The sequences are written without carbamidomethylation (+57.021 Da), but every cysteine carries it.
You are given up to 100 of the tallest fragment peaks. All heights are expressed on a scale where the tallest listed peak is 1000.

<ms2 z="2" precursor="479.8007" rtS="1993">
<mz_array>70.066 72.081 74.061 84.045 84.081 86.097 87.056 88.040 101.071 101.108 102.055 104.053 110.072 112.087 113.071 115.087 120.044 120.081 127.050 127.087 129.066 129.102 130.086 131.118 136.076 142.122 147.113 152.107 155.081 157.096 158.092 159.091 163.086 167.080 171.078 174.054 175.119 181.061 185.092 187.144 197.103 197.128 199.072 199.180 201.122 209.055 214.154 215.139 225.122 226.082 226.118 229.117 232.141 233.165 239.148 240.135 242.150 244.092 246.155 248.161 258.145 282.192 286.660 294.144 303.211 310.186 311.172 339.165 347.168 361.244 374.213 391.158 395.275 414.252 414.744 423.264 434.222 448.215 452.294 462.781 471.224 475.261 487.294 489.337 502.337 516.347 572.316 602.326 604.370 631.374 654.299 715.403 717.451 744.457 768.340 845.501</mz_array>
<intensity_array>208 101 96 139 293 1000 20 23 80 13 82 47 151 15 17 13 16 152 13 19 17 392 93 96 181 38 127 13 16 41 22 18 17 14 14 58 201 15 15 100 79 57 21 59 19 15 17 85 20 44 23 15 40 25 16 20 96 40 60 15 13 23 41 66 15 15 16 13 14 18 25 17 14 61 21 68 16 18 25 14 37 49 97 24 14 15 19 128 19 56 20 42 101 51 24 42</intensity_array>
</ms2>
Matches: {"LQIDKLTK": "very high"}
Elemental formula: C43H79N11O13
Precursor mass error: +1.0 ppm
Bonds covered: 7 of 7
From protein: t-SNARE coiled-coil homology domain-containing protein (DPMN_006300, A0A9D4MV06)
Location: 105-112
Measured neutral mass: 957.587 Da
Order not fixed by the main ion series: none
Fragment ions:
m/z 74.06: imm. T
m/z 84.05: imm. Q-17
m/z 84.08: imm. K-17
m/z 86.10: imm. L/I
m/z 88.04: imm. D
m/z 101.07: imm. Q
m/z 101.11: imm. K
m/z 129.10: y1-18
m/z 130.09: y1-17
m/z 147.11: y1
m/z 214.15: a2
m/z 225.12: b2-17
m/z 242.15: b2
m/z 248.16: y2
m/z 361.24: y3
m/z 414.25: y7-18^2
m/z 414.74: y7-17^2
m/z 423.26: y7^2
m/z 489.34: y4
m/z 604.37: y5
m/z 717.45: y6
m/z 845.50: y7

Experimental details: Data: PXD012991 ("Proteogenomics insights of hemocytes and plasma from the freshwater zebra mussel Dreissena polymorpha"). The biological material was derived from Dreissena polymorpha. Digestion enzyme: trypsin. Measurements were performed with Q Exactive as the instrument.